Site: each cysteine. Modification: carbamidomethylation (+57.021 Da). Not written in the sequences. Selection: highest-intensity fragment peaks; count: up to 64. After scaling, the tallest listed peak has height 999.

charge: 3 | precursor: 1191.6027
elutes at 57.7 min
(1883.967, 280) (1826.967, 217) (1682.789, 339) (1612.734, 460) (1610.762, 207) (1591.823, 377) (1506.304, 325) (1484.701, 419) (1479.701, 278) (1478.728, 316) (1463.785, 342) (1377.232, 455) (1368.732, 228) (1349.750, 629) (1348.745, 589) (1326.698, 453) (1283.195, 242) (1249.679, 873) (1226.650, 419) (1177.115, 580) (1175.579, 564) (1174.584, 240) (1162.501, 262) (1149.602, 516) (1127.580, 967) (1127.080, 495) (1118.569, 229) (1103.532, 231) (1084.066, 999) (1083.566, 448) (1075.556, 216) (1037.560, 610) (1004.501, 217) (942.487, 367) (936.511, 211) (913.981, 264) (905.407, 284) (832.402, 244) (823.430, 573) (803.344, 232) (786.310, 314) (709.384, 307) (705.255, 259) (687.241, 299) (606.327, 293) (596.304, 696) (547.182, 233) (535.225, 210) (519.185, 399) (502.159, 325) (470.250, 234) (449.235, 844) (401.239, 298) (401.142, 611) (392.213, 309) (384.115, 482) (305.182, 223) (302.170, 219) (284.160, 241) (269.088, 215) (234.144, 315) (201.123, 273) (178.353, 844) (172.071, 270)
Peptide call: NGNDYGTVTSIVVSPSVGPHENPTITINLFGSASK (90%)
Calculated monoisotopic mass: 3571.7795 Da | Mass error: +1.9 ppm | Matched intensity: 47% | Backbone bonds with an ion: 15 of 34 | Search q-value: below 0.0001 | Order not shown by the fragments: N1-G2, N3-D4, Y5-V13, P15-H20, E21-N22, P23-I25, S34-K35
Matched peaks: y2 at 234.144 | y3 at 305.182 | y4 at 392.213 | y5 at 449.235 | y6 at 596.304 | y7 at 709.384 | y8 at 823.430 | y9 at 936.511 | y10 at 1037.560 | y13 at 1348.745 | y15 at 1591.823 | y21++ at 1083.566 | y22++ at 1127.080 | b2 at 172.071 | b4 at 401.142 | y22-NH3++ at 1118.569 | b3-NH3 at 269.088 | b4-NH3 at 384.115 | b5-NH3 at 547.182 | b7-NH3 at 705.255 | internal VSP at 284.160 | internal TVT at 302.170 | internal VTSI at 401.239 | y21++ isotope at 1084.066 | y22++ isotope at 1127.580 | y13 isotope at 1349.750

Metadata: The sample under study is from Arabidopsis thaliana. Total protein from 11-day-old whole seedlings, chloroform-methanol precipitation, urea lysis, DTT/iodoacetamide, overnight tryptic digestion, C18 desalting; label-free LC-MS/MS on an Orbitrap Fusion Lumos. The digest was prepared with trypsin. The peptide ions were fragmented by HCD; the mass spectrometer was Orbitrap Fusion Lumos.